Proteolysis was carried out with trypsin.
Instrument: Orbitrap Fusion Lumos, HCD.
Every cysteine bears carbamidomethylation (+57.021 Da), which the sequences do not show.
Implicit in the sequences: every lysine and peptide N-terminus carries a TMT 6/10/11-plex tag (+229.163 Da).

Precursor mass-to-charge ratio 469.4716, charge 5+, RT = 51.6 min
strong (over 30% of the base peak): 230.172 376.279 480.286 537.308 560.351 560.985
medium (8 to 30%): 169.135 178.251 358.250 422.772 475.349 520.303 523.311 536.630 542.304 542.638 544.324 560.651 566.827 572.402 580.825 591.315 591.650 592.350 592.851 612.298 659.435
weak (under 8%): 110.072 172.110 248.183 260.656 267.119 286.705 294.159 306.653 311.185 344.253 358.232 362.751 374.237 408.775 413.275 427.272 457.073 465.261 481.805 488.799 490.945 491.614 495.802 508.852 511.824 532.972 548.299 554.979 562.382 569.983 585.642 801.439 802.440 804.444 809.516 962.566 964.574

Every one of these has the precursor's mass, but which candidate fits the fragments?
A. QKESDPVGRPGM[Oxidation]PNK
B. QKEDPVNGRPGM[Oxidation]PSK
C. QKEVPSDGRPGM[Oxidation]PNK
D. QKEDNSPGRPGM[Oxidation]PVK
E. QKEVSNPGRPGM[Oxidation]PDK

D: QKEDNSPGRPGM[Oxidation]PVK. b and y ions matched: 5 for A, 6 for B, 5 for C, 14 for D and 4 for E.

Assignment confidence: almost certain, 98%
Fragment annotation: whole tag at 230.172 | y3++ at 286.705 | int PGR at 311.185 | b1+ at 358.232 | b2++ at 358.250 | y1+ at 376.279 | b3++ at 422.772 | int PGRPG at 465.261 | y2+ at 475.349 | b4++ at 480.286 | b9+++ at 490.945 | b5++ at 537.308 | b11+++ at 542.304 | b11+++ iso1 at 542.638 | y9-CH4SO++ at 560.351 | y3+ at 572.402 | b6++ at 580.825 | b12+++ at 591.315 | b12+++ iso1 at 591.650 | y9++ at 592.350 | y9++ iso1 at 592.851 | int PGRPGM[Oxidation] at 612.298 | b11-NH3++ at 804.444 | y6-CH4SO+ at 809.516